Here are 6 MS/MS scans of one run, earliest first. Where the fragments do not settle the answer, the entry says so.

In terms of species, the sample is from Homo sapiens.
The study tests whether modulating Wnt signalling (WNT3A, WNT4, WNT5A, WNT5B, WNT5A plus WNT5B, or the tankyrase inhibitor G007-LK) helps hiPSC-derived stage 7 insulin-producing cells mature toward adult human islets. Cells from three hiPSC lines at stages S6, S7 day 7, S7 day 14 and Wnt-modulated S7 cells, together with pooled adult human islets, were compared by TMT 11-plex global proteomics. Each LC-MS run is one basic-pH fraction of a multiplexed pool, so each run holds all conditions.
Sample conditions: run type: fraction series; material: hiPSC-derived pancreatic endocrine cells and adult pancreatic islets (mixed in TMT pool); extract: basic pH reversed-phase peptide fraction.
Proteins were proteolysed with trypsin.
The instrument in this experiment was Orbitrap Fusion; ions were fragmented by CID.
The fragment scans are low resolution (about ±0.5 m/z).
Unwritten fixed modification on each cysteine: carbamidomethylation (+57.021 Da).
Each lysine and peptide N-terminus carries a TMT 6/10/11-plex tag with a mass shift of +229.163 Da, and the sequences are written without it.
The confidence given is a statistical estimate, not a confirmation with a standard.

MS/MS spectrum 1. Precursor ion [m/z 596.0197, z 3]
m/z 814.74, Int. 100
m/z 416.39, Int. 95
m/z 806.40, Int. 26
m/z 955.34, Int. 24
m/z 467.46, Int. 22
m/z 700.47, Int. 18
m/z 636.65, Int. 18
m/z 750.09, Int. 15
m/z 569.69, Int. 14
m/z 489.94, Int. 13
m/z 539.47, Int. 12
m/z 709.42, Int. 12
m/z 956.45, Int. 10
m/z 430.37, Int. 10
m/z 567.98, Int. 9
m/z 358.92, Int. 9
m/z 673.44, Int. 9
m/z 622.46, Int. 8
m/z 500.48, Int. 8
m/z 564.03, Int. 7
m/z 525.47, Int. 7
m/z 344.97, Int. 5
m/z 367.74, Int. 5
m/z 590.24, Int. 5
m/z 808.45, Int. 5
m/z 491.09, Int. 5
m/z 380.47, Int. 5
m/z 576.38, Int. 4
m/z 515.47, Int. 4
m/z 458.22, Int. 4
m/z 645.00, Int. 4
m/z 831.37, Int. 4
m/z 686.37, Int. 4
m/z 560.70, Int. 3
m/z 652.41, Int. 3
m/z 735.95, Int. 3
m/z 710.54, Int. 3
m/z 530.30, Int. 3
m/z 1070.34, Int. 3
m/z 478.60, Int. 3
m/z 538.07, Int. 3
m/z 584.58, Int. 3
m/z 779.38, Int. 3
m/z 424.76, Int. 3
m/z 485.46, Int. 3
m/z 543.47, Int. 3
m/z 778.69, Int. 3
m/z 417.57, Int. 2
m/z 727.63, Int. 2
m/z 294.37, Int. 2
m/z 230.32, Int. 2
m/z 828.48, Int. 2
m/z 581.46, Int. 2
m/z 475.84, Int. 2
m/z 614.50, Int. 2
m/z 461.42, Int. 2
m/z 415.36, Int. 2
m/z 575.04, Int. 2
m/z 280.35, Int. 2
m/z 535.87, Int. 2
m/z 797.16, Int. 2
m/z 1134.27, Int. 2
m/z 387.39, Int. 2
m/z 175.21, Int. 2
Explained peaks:
ion	m/z
y4	515.47
y5	652.41
y6	709.42
y7	808.45
y8	955.34
b1^2+	294.37
b2^2+	358.92
b3	831.37
b3^2+	416.39
b4^2+	489.94
b5^2+	539.47
b6^2+	567.98
b7^2+	636.65
b8^2+	700.47
b8^3+	467.46
b9^2+	750.09
b10^2+	806.40
y6 isotope	710.54
y8 isotope	956.45
Hits: {"KEDFVGHQVLR": "very high, 99%"}
Modified residues: only the fixed ones; Precursor error: +3.9 ppm; Explained intensity: 53%; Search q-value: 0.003; Observed mass: 1785.037 Da

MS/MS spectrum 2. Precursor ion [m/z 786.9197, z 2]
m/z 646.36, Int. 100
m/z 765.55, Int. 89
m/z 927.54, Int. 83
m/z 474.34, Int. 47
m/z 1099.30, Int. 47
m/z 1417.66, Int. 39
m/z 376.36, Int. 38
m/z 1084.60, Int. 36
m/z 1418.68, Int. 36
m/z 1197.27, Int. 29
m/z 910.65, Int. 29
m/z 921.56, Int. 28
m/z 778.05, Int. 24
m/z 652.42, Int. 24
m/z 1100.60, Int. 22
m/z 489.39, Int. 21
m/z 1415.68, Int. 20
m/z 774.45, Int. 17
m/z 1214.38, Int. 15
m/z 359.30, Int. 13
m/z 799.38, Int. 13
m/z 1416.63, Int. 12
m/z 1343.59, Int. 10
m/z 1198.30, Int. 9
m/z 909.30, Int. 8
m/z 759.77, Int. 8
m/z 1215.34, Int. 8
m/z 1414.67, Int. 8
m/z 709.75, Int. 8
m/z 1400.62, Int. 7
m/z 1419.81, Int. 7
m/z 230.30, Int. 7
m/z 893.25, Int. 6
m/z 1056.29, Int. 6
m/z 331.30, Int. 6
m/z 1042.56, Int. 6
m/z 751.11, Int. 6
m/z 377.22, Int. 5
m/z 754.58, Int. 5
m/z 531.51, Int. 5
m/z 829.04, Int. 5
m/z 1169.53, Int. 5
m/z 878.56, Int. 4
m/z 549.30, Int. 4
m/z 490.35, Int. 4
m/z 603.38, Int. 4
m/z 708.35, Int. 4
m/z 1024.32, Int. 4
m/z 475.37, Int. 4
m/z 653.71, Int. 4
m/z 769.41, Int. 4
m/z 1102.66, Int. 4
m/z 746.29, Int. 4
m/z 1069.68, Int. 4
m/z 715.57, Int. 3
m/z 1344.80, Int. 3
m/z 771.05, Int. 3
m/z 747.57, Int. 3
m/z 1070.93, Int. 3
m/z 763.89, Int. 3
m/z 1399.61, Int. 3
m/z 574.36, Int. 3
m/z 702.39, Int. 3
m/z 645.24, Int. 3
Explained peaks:
ion	m/z
y1	376.36
y2	489.39
y3	652.42
y4	799.38
y5	927.54
y6	1042.56
y7	1099.30
y8	1214.38
b1	359.30
b2	474.34
b3	531.51
b4	646.36
b5	774.45
b6	921.56
b7	1084.60
y5-17	910.65
a1	331.30
a8	1169.53
parent-18^2+	778.05
y1 isotope	377.22
b2 isotope	475.37
y2 isotope	490.35
y8 isotope	1215.34
Hits: {"Q(deam)DGDQFYIK": "very high, 99%"}
Modified residues: deamidation on Q1; Precursor error: +0.7 ppm; Explained intensity: 58%; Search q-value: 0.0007; Observed mass: 1571.825 Da

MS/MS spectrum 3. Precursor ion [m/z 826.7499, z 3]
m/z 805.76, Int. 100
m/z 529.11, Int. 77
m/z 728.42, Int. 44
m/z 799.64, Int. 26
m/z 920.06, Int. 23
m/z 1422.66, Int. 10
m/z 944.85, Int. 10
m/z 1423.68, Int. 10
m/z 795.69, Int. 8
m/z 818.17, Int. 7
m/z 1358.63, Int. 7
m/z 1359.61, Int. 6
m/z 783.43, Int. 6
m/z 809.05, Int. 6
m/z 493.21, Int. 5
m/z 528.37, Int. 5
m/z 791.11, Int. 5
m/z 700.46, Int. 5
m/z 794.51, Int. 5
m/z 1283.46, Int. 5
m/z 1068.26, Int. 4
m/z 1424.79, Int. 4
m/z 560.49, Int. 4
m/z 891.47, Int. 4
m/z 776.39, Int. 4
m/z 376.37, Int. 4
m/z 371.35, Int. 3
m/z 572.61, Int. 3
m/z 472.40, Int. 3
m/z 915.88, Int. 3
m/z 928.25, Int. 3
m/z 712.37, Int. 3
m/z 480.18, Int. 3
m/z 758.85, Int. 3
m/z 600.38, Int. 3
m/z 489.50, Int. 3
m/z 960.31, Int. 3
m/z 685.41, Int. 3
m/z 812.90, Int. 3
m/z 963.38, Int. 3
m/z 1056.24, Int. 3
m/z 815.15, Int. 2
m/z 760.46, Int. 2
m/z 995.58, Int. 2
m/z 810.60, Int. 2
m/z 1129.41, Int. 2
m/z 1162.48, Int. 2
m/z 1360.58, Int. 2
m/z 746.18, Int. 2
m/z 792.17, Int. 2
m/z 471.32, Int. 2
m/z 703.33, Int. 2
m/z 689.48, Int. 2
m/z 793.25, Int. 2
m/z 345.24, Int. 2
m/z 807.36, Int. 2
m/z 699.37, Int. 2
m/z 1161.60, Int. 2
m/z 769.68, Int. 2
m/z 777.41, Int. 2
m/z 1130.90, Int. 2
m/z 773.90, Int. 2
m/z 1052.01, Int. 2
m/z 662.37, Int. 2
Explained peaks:
ion	m/z
y1	376.37
y2	489.50
y4	689.48
y5	776.39
y10	1422.66
b1	345.24
b8^2+	529.11
b11^2+	685.41
b12^2+	758.85
b16^2+	995.58
b4-17	699.37
y5 isotope	777.41
y10 isotope	1423.68
Hits: {"DNTRPGAN(deam)SPEM(ox)WSEAIK": "moderate, 70%", "DN(deam)TRPGANSPEM(ox)WSEAIK": "very low, 15%", "other": "very low, 15%"}
Observed mass: 2477.228 Da

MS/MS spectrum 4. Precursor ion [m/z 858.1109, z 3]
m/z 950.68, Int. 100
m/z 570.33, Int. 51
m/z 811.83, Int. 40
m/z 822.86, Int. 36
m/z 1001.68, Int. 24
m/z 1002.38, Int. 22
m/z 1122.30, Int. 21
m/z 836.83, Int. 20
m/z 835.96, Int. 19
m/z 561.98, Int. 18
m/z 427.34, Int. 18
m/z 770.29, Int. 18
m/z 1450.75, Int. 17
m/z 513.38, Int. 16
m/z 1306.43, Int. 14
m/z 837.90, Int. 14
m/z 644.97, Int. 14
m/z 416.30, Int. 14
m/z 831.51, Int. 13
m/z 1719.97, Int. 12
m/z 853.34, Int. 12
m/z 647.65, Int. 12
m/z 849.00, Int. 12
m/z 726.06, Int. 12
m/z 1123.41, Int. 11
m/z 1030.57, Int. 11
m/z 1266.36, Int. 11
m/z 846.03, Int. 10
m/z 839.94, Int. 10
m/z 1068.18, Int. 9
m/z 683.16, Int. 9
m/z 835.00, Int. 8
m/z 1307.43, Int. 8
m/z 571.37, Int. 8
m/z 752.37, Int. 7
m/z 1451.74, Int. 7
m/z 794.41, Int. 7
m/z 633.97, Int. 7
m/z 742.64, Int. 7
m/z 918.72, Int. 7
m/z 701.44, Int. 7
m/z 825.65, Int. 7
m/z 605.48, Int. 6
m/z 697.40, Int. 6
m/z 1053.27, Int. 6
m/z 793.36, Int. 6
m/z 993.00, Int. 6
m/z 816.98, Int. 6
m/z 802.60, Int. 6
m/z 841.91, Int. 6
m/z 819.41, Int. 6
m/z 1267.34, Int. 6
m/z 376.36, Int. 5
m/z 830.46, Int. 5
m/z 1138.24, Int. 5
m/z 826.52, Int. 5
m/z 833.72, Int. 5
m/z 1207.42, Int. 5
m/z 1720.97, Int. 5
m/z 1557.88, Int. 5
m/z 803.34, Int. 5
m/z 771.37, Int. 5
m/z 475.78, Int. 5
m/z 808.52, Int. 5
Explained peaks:
ion	m/z
y5	513.38
y6	570.33
y9^2+	427.34
y12^2+	561.98
y13^2+	605.48
y14^2+	633.97
y18^2+	811.83
b8	950.68
b14	1450.75
b14^2+	726.06
b17	1719.97
b20^2+	1002.38
b21^2+	1030.57
b7-18	819.41
b20-18^2+	993.00
y4 or b2	416.30
y6 isotope	571.37
b14 isotope	1451.74
b17 isotope	1720.97
Hits: {"GEP(ox)GPPGLP(ox)GSVGSP(ox)GVP(ox)GIGPP(ox)GAR": "very low, 30%", "GEPGPP(ox)GLP(ox)GSVGSP(ox)GVP(ox)GIGPP(ox)GAR": "very low, 5%", "other": "moderate, 65%"}
Observed mass: 2571.311 Da

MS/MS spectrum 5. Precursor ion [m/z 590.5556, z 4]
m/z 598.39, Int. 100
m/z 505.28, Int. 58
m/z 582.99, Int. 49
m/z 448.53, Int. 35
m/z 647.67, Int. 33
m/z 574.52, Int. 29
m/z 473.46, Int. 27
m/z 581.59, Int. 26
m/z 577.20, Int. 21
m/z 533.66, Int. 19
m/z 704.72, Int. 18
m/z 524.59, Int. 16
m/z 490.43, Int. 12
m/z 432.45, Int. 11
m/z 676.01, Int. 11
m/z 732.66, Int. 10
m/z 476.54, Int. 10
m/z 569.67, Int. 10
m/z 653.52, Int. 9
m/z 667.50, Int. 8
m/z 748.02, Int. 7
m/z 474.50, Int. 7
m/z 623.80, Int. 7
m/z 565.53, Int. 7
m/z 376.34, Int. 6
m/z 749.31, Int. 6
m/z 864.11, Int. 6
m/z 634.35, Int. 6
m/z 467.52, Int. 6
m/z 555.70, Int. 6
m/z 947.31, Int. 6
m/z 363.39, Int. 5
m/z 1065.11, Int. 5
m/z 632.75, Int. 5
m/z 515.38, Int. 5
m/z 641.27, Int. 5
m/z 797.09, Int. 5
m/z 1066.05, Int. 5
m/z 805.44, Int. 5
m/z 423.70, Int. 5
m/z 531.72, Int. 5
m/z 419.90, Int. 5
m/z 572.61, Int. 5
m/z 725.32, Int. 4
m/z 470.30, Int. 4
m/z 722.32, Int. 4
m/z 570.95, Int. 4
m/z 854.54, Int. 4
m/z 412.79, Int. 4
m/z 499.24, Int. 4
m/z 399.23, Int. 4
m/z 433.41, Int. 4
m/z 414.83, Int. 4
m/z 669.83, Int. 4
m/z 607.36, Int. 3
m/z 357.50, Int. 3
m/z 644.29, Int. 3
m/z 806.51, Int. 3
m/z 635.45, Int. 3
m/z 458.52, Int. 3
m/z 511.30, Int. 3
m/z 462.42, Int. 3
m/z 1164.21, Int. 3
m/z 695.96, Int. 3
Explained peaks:
ion	m/z
y1	376.34
y2	473.46
y6^2+	448.53
y9^2+	647.67
y10^2+	704.72
y11^2+	748.02
b4	634.35
b5	749.31
b7^2+	476.54
b8^2+	533.66
b9^2+	582.99
b10^2+	676.01
b11^2+	732.66
b3-18	515.38
b8-18^2+	524.59
a3	505.28
y2 isotope	474.50
b4 isotope	635.45
Hits: {"ESSTDDSNVWIGLHDPK picked at isotope +1": "very high, 99%"}
Modified residues: only the fixed ones; Explained intensity: 46%; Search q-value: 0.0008; Observed mass: 2358.193 Da (M+1 peak)

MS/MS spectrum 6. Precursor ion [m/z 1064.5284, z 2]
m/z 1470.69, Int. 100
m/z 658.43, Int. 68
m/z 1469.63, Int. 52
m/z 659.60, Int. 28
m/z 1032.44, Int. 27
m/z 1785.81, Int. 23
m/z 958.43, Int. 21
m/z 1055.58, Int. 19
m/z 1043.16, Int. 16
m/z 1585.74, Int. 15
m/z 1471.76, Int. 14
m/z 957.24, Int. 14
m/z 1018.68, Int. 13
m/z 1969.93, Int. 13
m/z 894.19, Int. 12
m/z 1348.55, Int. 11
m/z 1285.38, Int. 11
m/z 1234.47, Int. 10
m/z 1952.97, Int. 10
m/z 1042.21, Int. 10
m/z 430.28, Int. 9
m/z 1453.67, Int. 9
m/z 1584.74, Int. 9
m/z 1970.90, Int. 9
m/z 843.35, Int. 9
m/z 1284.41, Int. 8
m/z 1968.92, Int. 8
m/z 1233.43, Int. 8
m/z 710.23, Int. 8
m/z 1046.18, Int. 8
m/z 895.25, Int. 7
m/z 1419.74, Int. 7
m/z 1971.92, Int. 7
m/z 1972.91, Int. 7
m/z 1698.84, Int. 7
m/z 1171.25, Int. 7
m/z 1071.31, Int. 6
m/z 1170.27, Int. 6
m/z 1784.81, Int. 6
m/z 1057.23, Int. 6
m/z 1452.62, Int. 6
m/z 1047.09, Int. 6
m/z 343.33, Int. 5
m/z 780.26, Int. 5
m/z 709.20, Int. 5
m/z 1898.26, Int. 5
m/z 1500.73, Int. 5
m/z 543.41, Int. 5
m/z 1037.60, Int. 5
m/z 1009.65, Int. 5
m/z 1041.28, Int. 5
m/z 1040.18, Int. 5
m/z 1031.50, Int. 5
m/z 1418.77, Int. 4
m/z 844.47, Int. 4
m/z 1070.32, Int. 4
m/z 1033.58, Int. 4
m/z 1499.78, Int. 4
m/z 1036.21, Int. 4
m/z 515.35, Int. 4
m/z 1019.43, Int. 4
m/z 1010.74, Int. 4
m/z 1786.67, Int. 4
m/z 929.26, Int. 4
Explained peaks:
ion	m/z
y5	709.20
y6	780.26
y7	894.19
y8	1057.23
y10	1285.38
y12	1470.69
y13	1585.74
y14	1698.84
y15	1785.81
b1	343.33
b2	430.28
b3	543.41
b4	658.43
b6	843.35
b7	958.43
b9	1234.47
b10	1348.55
b11	1419.74
y12-18	1452.62
y12-17	1453.67
a3	515.35
parent-18^2+	1055.58
b4 isotope	659.60
b6 isotope	844.47
y7 isotope	895.25
y12 isotope	1471.76
y15 isotope	1786.67
Hits: {"LSLDGQN(deam)IYNACCTLR": "low, 50%", "LSLDGQ(deam)NIYNACCTLR": "very low, 30%", "other": "very low, 20%"}
Observed mass: 2127.042 Da